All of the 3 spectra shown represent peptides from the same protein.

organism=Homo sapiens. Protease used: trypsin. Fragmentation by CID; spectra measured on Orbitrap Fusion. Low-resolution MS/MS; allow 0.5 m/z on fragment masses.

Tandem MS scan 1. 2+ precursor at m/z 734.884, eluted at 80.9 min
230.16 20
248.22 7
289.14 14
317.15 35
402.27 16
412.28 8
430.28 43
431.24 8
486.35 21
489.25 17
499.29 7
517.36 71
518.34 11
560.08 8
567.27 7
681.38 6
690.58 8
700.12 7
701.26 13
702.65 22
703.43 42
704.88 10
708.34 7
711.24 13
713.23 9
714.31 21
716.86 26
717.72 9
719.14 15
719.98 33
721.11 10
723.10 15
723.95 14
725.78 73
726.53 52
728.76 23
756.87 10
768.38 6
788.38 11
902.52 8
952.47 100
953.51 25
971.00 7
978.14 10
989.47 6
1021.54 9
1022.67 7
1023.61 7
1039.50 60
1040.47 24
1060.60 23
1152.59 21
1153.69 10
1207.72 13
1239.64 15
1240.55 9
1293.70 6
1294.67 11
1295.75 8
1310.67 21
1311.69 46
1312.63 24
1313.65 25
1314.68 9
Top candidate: (+229.16)-SLSPSSNSAFSR (99%)
Assigned peaks:
y(5) 567.27
y(6) 681.38
y(7) 768.38
y(9) 952.47
y(10) 1039.50
y(11) 1152.59
b(1) 317.15
b(2) 430.28
b(3) 517.36
b(6) 788.38
b(7) 902.52
b(8) 989.47
b(9) 1060.60
b(10) 1207.72
b(11) 1294.67
y(10)-18 1021.54
b(2)-18 412.28
b(3)-18 499.29
a(1) 289.14
a(2) 402.27
a(3) 489.25
p-18^2 725.78
b(2) 13C 431.24
b(3) 13C 518.34
y(9) 13C 953.51
y(10)-18 13C 1022.67
y(10) 13C 1040.47
y(11) 13C 1153.69
b(11) 13C 1295.75

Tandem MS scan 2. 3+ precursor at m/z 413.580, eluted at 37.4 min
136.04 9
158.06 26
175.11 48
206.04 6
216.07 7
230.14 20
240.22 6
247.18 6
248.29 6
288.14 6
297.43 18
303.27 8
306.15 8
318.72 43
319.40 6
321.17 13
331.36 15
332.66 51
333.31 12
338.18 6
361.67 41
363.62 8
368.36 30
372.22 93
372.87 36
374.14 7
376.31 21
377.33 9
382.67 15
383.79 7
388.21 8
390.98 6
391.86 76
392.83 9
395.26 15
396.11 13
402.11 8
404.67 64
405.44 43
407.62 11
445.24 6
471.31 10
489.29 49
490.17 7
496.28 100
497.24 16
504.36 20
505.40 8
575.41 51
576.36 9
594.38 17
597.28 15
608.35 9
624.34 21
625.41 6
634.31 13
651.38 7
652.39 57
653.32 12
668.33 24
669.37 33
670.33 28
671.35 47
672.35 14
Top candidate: (+229.16)-EHPAAQK(+229.16) (90%)
Assigned peaks:
y(1) 376.31
y(2) 504.36
y(3) 575.41
y(5)^2 372.22
b(2) 496.28
b(3)^2 297.43
b(4)^2 332.66
b(5)^2 368.36
p-18^3 407.62
b(2) 13C 497.24
y(2) 13C 505.40
y(3) 13C 576.36

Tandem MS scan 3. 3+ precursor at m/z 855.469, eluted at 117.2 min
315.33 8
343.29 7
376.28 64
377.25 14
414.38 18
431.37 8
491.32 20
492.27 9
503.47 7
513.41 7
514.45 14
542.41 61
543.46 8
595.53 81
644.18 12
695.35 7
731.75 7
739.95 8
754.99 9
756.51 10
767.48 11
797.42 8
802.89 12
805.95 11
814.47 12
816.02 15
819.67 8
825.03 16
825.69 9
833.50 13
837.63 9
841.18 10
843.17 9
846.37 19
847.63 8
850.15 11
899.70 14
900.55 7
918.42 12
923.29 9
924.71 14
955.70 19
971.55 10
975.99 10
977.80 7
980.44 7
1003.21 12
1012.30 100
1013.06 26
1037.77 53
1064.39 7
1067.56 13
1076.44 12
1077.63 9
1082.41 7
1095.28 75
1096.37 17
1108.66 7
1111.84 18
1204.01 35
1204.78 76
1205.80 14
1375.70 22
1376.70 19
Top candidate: (+229.16)-LAQPQGFC(+57.02)EDIK(+229.16)LDDK(+229.16) (99%)
Assigned peaks:
y(1) 376.28
y(2) 491.32
y(6)^2 595.53
y(9)^2 797.42
y(11)^2 899.70
y(13)^2 1012.30
y(14)^2 1076.44
y(15)^2 1111.84
b(1) 343.29
b(2) 414.38
b(3) 542.41
b(5) 767.48
b(7) 971.55
b(10) 1375.70
b(14)^2 1037.77
b(15)^2 1095.28
y(13)-18^2 1003.21
a(1) 315.33
a(3) 514.45
y(1) 13C 377.25
y(2) 13C 492.27
b(3) 13C 543.46
b(10) 13C 1376.70

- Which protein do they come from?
  Junctional cadherin 5-associated protein (JCAD, Q9P266).

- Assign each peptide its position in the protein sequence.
  LAQPQGFCEDIKLDDK (436-451), SLSPSSNSAFSR (755-766), EHPAAQK (1331-1337).

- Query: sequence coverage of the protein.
  A total of 35 of 1359 residues (3%).